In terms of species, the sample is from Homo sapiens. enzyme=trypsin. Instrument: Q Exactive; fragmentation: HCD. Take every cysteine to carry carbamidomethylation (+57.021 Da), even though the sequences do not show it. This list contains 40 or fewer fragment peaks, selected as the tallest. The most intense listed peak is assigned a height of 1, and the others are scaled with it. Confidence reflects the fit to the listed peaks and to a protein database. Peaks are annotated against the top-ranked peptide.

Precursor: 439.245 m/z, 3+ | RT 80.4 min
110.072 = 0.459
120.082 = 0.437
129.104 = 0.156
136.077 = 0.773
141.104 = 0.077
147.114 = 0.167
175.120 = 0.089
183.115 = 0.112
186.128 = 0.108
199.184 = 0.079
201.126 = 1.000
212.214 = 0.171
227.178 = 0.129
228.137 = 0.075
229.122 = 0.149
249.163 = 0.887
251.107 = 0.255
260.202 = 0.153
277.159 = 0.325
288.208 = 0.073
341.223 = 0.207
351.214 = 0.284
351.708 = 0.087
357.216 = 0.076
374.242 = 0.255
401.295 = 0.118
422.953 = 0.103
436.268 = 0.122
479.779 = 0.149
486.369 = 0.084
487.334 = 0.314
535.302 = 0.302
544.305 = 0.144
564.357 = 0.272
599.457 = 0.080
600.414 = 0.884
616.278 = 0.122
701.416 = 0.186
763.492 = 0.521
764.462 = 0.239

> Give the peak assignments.
175.120 = y1 | 288.208 = y2 | 401.295 = y3 | 564.357 = y4 | 701.416 = y5 | 351.214 = y5++ | 436.268 = y7++ | 479.779 = y8++ | 544.305 = y9++ | 229.122 = b2 | 535.302 = y9-H2O++ | 201.126 = a2 | 199.184 = int LL-CO | 227.178 = int LL | 249.163 = int YL-CO | 277.159 = int YL | 110.072 = imm(H) | 136.077 = imm(Y)

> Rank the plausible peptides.
DLESGLHYLLR
Match probability: 0.99

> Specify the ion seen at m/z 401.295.
m/z 401.295 is y3: the last 3 residues (LLR), charge 1+.

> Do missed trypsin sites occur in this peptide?
It has none.

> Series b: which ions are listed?
b2.

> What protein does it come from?
Sulfhydryl oxidase 2 (QSOX2, Q6ZRP7), residues 326 to 336.